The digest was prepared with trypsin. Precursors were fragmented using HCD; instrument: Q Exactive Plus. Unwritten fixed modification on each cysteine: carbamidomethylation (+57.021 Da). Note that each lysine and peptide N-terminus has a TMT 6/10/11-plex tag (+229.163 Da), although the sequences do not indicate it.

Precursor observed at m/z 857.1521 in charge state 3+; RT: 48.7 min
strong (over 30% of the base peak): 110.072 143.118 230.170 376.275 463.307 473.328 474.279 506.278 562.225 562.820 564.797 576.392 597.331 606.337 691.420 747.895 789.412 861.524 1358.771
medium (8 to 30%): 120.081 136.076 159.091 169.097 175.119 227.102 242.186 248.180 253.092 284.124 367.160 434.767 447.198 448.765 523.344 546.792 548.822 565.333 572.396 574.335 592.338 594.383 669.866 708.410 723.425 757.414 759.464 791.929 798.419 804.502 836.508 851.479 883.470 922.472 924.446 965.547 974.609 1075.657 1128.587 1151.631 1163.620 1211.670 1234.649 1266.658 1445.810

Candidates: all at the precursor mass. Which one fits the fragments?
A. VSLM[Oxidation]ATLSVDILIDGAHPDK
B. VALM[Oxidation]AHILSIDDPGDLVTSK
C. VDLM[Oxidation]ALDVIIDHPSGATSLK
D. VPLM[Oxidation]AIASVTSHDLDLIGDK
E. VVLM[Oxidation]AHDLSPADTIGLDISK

Answer: E
b and y ions matched to peaks: 1 for A, 3 for B, 2 for C, 1 for D and 19 for E.

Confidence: firm, 99%
Annotated peaks:
- immonium H, 110.072
- internal-PA, 169.097
- intact tag, 230.170
- internal-HD, 253.092
- internal-PAD, 284.124
- y1, 376.275
- b6 2+, 448.765
- y2, 463.307
- b7 2+, 506.278
- b8 2+, 562.820
- y3, 576.392
- b9-H2O 2+, 597.331
- b9 2+, 606.337
- y4, 691.420
- b12 2+, 747.895
- b5, 759.464
- b13-H2O 2+, 789.412
- b13 2+, 798.419
- y5, 804.502
- prec-NH3 3+, 851.479
- y6, 861.524
- b15 2+, 883.470
- y7, 974.609
- y8, 1075.657
- b9, 1211.670
- y11, 1358.771
- y12, 1445.810
Apparently also in the isolation window: SSIFEELGAAPLPEYHEPK [z=3] - y2 473.328, b6 922.472, y7 1128.587, b9 1163.620, b10 1234.649